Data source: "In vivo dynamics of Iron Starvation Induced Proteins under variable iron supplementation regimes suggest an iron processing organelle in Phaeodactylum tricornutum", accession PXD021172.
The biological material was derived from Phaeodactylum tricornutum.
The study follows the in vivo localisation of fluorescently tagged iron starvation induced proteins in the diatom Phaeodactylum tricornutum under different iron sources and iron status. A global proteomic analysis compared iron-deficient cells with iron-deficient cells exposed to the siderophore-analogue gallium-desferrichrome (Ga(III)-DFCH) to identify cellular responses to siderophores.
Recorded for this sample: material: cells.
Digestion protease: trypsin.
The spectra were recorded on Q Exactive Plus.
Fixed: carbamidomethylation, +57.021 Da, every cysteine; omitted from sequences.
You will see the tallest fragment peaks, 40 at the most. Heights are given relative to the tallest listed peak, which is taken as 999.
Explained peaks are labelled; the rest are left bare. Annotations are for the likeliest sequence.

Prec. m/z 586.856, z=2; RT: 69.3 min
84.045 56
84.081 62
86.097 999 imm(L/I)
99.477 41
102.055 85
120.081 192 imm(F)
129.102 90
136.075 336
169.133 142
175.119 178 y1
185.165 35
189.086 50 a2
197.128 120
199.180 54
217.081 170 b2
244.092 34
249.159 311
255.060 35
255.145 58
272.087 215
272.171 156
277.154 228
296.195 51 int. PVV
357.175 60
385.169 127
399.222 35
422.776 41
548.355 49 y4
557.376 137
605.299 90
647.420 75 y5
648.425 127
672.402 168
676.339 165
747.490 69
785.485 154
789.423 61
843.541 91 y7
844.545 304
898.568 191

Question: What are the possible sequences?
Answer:
1. TDIPVVIIFR - confident, 99%